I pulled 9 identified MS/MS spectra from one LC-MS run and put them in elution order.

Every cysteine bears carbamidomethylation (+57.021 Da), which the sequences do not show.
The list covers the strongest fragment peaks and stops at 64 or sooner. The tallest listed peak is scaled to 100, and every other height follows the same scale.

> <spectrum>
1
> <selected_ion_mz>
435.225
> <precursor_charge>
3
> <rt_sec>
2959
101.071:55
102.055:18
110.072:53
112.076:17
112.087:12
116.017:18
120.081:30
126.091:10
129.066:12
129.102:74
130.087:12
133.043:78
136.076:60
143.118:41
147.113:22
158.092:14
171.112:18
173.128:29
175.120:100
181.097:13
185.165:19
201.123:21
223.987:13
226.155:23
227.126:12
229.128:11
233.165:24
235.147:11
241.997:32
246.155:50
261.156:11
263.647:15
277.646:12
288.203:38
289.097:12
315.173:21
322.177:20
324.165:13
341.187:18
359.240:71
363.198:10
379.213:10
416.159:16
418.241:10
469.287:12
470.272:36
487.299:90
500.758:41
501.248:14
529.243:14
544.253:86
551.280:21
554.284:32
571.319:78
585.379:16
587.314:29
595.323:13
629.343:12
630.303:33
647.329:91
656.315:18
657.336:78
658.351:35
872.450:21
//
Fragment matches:
101.071	imm Q
112.087	imm R-NH3
133.043	imm C(cam)
158.092	y1-NH3
175.120	y1
226.155	b2
229.128	y2-NH3
246.155	y2
324.165	y5^2+
359.240	y3
416.159	int. PTCG
469.287	y4-H2O
470.272	y4-NH3
487.299	y4
529.243	int. PTCGL
544.253	b5
629.343	a6
630.303	y5-NH3
647.329	y5
657.336	b6
Sequence: KPTCGLCQLAR
Probability correct: 0.99
PTMs: only the fixed ones
Intensity explained: 46%
Cleavages seen: 7 of 10
Precursor neutral mass: 1302.653 Da
Stretches of unproven order: K1-P2, T3-G5

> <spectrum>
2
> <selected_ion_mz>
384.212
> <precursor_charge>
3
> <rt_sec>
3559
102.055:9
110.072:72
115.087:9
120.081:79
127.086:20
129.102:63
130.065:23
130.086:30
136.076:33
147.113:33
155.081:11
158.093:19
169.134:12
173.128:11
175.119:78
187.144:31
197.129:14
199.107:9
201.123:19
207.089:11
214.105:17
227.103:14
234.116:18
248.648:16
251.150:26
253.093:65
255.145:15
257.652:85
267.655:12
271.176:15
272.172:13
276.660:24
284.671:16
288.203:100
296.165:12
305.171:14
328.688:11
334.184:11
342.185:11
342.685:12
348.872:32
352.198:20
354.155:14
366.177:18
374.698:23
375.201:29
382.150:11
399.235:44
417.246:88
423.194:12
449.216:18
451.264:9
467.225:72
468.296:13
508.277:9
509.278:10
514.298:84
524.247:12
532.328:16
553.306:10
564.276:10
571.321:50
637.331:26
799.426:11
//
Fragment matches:
102.055	imm E
110.072	imm H
127.086	int. GP-CO
155.081	int. GP
158.093	y1-NH3
175.119	y1
187.144	a2
197.129	b2-H2O
199.107	int. PE-CO
227.103	int. PE
234.116	b4^2+
248.648	y4-H2O^2+
251.150	int. LH
253.093	int. HD
257.652	y4^2+
271.176	y2-NH3
288.203	y2
334.184	b3-H2O
352.198	b3
366.177	int. LHD
399.235	y3-H2O
417.246	y3
449.216	b4-H2O
467.225	b4
514.298	y4
553.306	y5-H2O
571.321	y5
637.331	b6
799.426	y7
Sequence: TLHDIGPEIR
Probability correct: 0.99
PTMs: none
Intensity explained: 61%
Cleavages seen: 7 of 9
Precursor neutral mass: 1149.614 Da
Stretches of unproven order: T1-H3

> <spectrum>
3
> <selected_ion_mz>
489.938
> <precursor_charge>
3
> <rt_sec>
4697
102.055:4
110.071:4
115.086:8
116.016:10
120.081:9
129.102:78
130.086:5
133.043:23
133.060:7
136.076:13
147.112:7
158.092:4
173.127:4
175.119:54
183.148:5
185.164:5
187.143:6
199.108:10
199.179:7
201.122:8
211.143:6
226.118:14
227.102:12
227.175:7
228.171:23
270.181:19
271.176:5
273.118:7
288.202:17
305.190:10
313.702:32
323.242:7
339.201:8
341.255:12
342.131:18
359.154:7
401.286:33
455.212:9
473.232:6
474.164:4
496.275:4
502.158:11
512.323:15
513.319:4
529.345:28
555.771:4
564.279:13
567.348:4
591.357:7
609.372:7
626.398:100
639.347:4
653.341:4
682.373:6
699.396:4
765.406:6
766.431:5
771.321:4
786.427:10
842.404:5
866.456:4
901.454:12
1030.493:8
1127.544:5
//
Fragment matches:
102.055	imm E
133.043	imm C(cam)
158.092	y1-NH3
175.119	y1
199.108	int. PE-CO
199.179	int. LL-CO
211.143	b2-NH3
226.118	int. PQ
227.102	int. PE
227.175	int. LL
228.171	b2
271.176	y2-NH3
288.202	y2
305.190	y5-NH3^2+
313.702	y5^2+
323.242	b3-H2O
339.201	int. PQL
341.255	b3
342.131	int. PED
401.286	y3
455.212	int. LPED
502.158	int. PEDC
512.323	y4-NH3
529.345	y4
555.771	y9-NH3^2+
564.279	y9^2+
567.348	b5
609.372	y5-NH3
626.398	y5
682.373	b6
786.427	y6
842.404	b7
901.454	y7
1030.493	y8
1127.544	y9
Sequence: VKLPEDCPQLLR
Probability correct: 0.98
PTMs: only the fixed ones
Intensity explained: 68%
Cleavages seen: 10 of 11
Precursor neutral mass: 1466.792 Da
Stretches of unproven order: V1-K2

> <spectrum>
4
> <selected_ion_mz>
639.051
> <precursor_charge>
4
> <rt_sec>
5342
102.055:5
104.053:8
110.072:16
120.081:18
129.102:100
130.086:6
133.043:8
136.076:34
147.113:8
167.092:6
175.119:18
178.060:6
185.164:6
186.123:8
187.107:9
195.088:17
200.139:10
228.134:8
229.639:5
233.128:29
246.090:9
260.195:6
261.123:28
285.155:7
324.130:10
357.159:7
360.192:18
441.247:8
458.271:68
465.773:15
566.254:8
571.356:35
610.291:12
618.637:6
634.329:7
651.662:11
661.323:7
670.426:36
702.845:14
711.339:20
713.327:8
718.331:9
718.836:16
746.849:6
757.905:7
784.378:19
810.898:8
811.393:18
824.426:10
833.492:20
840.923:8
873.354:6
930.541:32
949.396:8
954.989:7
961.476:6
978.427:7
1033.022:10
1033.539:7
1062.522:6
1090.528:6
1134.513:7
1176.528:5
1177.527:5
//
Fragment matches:
102.055	imm E
110.072	imm H
120.081	imm F
133.043	imm C(cam)
136.076	imm Y
167.092	a2
175.119	y1
195.088	b2
324.130	b3
357.159	b6^2+
566.254	b5
610.291	y5
702.845	y12^2+
711.339	y6
713.327	b6
784.378	y13^2+
824.426	y7
840.923	y14^2+
873.354	b7
961.476	y8
1090.528	y9
Sequence: GHELEFCLYGKEEHLTTNGYR
Probability correct: 0.99
PTMs: only the fixed ones
Intensity explained: 28%
Cleavages seen: 13 of 20
Precursor neutral mass: 2552.175 Da
Stretches of unproven order: G1-H2, L4-E5, G10-E12, T17-Y20

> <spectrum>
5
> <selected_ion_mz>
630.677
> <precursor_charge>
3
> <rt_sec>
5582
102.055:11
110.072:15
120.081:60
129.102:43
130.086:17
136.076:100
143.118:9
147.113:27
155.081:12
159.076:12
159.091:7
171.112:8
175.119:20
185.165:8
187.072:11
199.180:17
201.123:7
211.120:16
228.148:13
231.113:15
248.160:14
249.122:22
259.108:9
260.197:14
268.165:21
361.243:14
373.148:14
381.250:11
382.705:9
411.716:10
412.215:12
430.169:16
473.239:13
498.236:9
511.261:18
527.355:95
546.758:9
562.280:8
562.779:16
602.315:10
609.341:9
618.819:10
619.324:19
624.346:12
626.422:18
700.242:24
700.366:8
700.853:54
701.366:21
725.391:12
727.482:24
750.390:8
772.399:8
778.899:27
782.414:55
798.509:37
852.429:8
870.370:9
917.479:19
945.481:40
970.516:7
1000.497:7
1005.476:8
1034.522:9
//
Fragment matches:
102.055	imm E
129.102	y1-H2O
130.086	y1-NH3
136.076	imm Y
143.118	int. GL-CO
147.113	y1
155.081	int. PG
159.076	int. TG
171.112	int. GL
187.072	int. GE
201.123	int. TV
211.120	b2-NH3
228.148	b2
260.197	y2
268.165	int. PGL
381.250	int. PGLL
382.705	b8-H2O^2+
473.239	b9^2+
511.261	b5
527.355	y5
546.758	b10^2+
609.341	parent-CH4SO^3+
624.346	b6
626.422	y6
725.391	b7
727.482	y7
782.414	b8
798.509	y8
917.479	a9
945.481	b9
Sequence: ARPGEITGYM[+15.9949]ATVPGLLK
Probability correct: 0.99
PTMs: oxidation on M10
Intensity explained: 57%
Cleavages seen: 12 of 17
Precursor neutral mass: 1889.009 Da
Stretches of unproven order: A1-R2, P3-E5, P14-L16

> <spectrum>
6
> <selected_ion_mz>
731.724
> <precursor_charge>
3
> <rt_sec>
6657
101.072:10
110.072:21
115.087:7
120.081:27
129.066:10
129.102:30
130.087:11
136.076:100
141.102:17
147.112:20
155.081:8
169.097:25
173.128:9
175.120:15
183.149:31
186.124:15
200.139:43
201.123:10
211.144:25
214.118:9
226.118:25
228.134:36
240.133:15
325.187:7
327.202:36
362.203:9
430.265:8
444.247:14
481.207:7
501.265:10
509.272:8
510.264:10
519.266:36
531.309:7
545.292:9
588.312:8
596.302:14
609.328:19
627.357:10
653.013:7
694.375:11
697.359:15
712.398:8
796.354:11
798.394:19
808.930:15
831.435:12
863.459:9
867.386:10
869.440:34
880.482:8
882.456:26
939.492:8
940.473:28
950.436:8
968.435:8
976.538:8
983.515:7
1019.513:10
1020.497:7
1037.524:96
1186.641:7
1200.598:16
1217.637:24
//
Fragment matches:
101.072	imm Q
120.081	imm F
129.102	y1-H2O
130.087	y1-NH3
136.076	imm Y
141.102	int. PA-CO
147.112	y1
155.081	int. GP
169.097	int. PA
200.139	a2
226.118	int. GPA
228.134	b2
240.133	int. PAA
327.202	b3
362.203	y3
509.272	y4
510.264	y10-H2O^2+
519.266	y10^2+
596.302	y5
712.398	b7
798.394	y7
863.459	b9-NH3
869.440	y8
880.482	b9
940.473	y9
976.538	b10-NH3
983.515	y19^2+
1019.513	y10-H2O
1020.497	y10-NH3
1037.524	y10
1200.598	y11
Sequence: NLVLTNGPALYPAATTSFSQK
Probability correct: 0.99
PTMs: none
Intensity explained: 64%
Cleavages seen: 13 of 20
Precursor neutral mass: 2192.150 Da
Stretches of unproven order: N1-L2, L4-G7, P8-A9, S19-Q20

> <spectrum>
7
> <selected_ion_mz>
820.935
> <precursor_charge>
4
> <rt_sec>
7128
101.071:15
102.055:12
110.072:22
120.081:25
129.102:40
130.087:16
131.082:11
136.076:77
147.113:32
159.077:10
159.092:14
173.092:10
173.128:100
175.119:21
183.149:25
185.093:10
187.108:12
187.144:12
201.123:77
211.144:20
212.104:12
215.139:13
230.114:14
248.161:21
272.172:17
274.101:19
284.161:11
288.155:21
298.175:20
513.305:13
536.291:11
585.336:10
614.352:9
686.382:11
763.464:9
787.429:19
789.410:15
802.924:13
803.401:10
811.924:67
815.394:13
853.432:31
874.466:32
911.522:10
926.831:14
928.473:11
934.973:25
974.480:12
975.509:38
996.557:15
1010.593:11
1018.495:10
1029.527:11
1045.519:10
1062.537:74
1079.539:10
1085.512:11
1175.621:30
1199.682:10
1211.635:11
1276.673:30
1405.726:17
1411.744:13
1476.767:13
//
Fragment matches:
102.055	imm E
110.072	imm H
129.102	y1-H2O
130.087	y1-NH3
136.076	imm Y
147.113	y1
173.092	int. AT
173.128	a2
183.149	int. PI-CO
185.093	int. SP
187.144	int. LT-CO
201.123	b2
211.144	int. PI
212.104	int. GAT-H2O
215.139	int. LT
230.114	int. GAT
248.161	y2
284.161	y5-H2O^2+
288.155	b3
298.175	int. LSP
585.336	y5
686.382	y6
787.429	y7
789.410	y15^2+
853.432	y17^2+
874.466	y8
911.522	b9
928.473	y27^3+
934.973	y18^2+
975.509	y9
1010.593	b10
1045.519	y10-NH3
1062.537	y10
1079.539	y21^2+
1175.621	y11
1276.673	y12
1405.726	y13
1476.767	y14
Sequence: SLSPIIGKDVLTSTYGATAETLSTSTTTHVTK
Probability correct: 0.99
PTMs: none
Intensity explained: 71%
Cleavages seen: 21 of 31
Precursor neutral mass: 3279.711 Da
Stretches of unproven order: S1-L2, P4-I5, I6-D9, T12-T14, G16-A17, T28-V30

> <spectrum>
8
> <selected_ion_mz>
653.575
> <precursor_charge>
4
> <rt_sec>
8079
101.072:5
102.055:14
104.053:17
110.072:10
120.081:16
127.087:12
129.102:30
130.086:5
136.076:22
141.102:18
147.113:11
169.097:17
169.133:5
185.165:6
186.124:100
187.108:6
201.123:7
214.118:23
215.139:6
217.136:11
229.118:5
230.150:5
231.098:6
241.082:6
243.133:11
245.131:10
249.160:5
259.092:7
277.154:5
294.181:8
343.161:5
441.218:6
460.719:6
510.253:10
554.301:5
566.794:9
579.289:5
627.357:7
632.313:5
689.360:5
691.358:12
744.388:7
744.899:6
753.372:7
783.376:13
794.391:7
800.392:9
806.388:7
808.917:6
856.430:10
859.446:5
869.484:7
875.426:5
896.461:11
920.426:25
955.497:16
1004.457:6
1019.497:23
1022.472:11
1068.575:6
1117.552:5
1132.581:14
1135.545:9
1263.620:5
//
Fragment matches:
102.055	imm E
104.053	imm M
110.072	imm H
120.081	imm F
129.102	y1-H2O
130.086	y1-NH3
136.076	imm Y
147.113	y1
186.124	a2
201.123	int. VE-CO
214.118	b2
215.139	int. IE-CO
217.136	int. LM-CO
229.118	int. VE
230.150	int. TK
231.098	int. ET
241.082	int. EE-H2O
243.133	int. IE
245.131	int. LM
259.092	int. EE
277.154	y2-NH3
294.181	y2
343.161	b3
441.218	y3
460.719	y7^2+
510.253	y8^2+
554.301	y4
566.794	y9^2+
627.357	y5-CH4SO
632.313	y10^2+
691.358	y5
753.372	y12^2+
806.388	y6
856.430	y7-CH4SO
920.426	y7
955.497	y15^2+
1019.497	y8
1068.575	y9-CH4SO
1132.581	y9
1263.620	y10
Sequence: NVEEETKYIELMIVNDHLM[+15.9949]FK
Probability correct: 0.99
PTMs: oxidation on M19
Intensity explained: 73%
Cleavages seen: 14 of 20
Precursor neutral mass: 2610.271 Da
Stretches of unproven order: N1-V2, E4-T6, K7-I9, E10-L11

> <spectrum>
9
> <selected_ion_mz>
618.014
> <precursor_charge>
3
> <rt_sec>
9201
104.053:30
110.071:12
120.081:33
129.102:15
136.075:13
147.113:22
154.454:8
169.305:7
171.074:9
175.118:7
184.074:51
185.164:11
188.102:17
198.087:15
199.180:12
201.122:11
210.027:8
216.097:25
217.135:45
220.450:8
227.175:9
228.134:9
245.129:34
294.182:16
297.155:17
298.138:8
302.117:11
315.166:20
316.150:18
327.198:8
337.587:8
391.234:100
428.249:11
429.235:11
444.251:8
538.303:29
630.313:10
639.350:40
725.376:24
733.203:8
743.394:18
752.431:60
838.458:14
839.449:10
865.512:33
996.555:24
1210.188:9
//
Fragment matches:
104.053	imm M
120.081	imm F
129.102	y1-H2O
147.113	y1
188.102	a2
198.087	b2-H2O
199.180	int. LL-CO
201.122	int. TV
216.097	b2
217.135	int. LM-CO
227.175	int. LL
245.129	int. LM
294.182	y2
297.155	b3-H2O
298.138	b3-NH3
315.166	b3
316.150	int. ISD
391.234	y3
428.249	b4
429.235	int. ISDL
538.303	y4
630.313	b6
639.350	y5
725.376	b7-H2O
743.394	b7
752.431	y6
838.458	b8-H2O
839.449	b8-NH3
865.512	y7
996.555	y8
Sequence: NTVISDLLMILTFPFK
Probability correct: 0.99
PTMs: none
Intensity explained: 79%
Cleavages seen: 13 of 15
Precursor neutral mass: 1851.020 Da
Stretches of unproven order: N1-T2, S5-D6

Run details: The sample was taken from Mus musculus. The sample: genotype: wild type; material: forebrain; extract: integral membrane fraction (carbonate-extracted); time: adult. The proteins were cleaved with trypsin.